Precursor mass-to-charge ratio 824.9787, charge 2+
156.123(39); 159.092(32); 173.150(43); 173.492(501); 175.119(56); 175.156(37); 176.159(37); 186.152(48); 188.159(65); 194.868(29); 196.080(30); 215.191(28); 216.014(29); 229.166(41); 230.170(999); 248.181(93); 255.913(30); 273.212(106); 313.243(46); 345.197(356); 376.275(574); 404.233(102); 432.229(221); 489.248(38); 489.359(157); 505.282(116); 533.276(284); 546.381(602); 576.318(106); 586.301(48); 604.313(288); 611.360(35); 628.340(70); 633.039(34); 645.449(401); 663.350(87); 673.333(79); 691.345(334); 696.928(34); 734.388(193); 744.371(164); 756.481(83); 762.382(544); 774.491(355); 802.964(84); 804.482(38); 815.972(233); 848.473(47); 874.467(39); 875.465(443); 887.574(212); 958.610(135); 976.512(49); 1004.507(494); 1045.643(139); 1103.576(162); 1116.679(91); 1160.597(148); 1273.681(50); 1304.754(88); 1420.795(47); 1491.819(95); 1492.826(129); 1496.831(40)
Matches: {"(tmt)-DSTASAIEVGLK(tmt)": "99%"}
Mods: a TMT 6/10/11-plex tag on the N-terminus and a TMT 6/10/11-plex tag on K12; Molecular formula: C66[13C]8H127N15[15N]2O24; Calculated monoisotopic mass: 1647.9449 Da; Error: -1.2 ppm; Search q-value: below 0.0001; Residues the ladder does not order: none
Assigned peaks:
156.123(39) "none"; 159.092(32) "none"; 173.150(43) "none"; 173.492(501) "none"; 175.119(56) "none"; 175.156(37) "none"; 176.159(37) "none"; 186.152(48) "none"; 188.159(65) "none"; 194.868(29) "none"; 196.080(30) "none"; 215.191(28) "none"; 216.014(29) "none"; 229.166(41) "none"; 230.170(999) "whole tag"; 248.181(93) "none"; 255.913(30) "none"; 273.212(106) "none"; 313.243(46) "none"; 345.197(356) "b1"; 376.275(574) "y1"; 404.233(102) "a2"; 432.229(221) "b2"; 489.248(38) "none"; 489.359(157) "y2"; 505.282(116) "a3"; 533.276(284) "b3"; 546.381(602) "y3"; 576.318(106) "a4"; 586.301(48) "b4-H2O"; 604.313(288) "b4"; 611.360(35) "none"; 628.340(70) "none"; 633.039(34) "none"; 645.449(401) "y4"; 663.350(87) "a5"; 673.333(79) "b5-H2O"; 691.345(334) "b5"; 696.928(34) "none"; 734.388(193) "a6"; 744.371(164) "b6-H2O"; 756.481(83) "y5-H2O"; 762.382(544) "b6"; 774.491(355) "y5"; 802.964(84) "none"; 804.482(38) "none"; 815.972(233) "p-H2O²⁺"; 848.473(47) "none"; 874.467(39) "none"; 875.465(443) "b7"; 887.574(212) "y6"; 958.610(135) "y7"; 976.512(49) "a8"; 1004.507(494) "b8"; 1045.643(139) "y8"; 1103.576(162) "b9"; 1116.679(91) "y9"; 1160.597(148) "b10"; 1273.681(50) "b11"; 1304.754(88) "y11"; 1420.795(47) "none"; 1491.819(95) "none"; 1492.826(129) "none"; 1496.831(40) "none"

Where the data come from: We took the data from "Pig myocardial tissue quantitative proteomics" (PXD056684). The material is from Sus scrofa domesticus. Sample details: strain: Large White; material: myocardial tissue. The peptides result from digestion with trypsin. The instrument in this experiment was Orbitrap Fusion; ions were fragmented by HCD.